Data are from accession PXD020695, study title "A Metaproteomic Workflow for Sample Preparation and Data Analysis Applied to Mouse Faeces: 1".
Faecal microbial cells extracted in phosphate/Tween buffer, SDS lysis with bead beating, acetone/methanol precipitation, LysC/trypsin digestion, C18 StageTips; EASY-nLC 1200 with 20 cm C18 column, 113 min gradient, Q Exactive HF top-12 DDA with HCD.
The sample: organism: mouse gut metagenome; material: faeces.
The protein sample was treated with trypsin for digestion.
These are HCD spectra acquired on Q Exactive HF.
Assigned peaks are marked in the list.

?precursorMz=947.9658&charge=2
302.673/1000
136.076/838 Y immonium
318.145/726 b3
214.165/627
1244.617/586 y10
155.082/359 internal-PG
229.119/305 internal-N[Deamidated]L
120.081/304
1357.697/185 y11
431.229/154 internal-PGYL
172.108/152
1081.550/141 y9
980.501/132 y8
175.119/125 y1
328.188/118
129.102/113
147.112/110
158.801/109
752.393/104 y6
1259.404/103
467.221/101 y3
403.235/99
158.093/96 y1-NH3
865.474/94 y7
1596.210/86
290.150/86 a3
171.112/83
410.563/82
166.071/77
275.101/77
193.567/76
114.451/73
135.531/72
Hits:
1. GYPGYLYTN[Deamidated]LATLYER (confidence 0.98)
Precursor error: +1.1 ppm
Precursor neutral mass: 1893.917 Da